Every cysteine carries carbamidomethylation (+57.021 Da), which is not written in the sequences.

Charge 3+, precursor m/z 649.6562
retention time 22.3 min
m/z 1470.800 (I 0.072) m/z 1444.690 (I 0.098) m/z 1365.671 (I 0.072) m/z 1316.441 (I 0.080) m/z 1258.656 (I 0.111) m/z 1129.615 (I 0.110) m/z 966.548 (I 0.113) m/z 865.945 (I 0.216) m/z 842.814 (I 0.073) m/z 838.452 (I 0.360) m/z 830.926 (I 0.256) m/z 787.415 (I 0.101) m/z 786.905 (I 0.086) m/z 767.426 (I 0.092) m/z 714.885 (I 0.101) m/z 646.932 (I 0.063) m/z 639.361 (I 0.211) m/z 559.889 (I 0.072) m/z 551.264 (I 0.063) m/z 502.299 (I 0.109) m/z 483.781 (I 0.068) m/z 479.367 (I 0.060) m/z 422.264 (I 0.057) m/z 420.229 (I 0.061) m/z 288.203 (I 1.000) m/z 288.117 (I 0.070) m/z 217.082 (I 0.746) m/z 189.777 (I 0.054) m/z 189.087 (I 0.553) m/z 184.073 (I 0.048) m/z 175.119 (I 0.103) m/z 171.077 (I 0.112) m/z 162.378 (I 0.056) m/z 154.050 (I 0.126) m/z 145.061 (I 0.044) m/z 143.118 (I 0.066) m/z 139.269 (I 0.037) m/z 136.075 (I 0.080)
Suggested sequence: SEASGSGLEYKAQHVDLR [confident, 99%]
Intensity explained: 70%
Bond coverage: 12 of 17
What each peak is:
y1: 175.119
y2: 288.203
y4: 502.299
y5: 639.361
y7: 838.452
y8: 966.548
y8^2: 483.781
y9: 1129.615
y10: 1258.656
y12^2: 714.885
y14^2: 786.905
y16^2: 865.945
b2: 217.082
b3: 288.117
a2: 189.087
internal-SG: 145.061
imm. Y: 136.075

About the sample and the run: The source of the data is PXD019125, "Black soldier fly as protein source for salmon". Sample from Salmo salar. The sample: material: skin mucus; time: 7 weeks of feeding. Cleavage enzyme: trypsin. The spectra come from Q Exactive, and fragmentation was by HCD.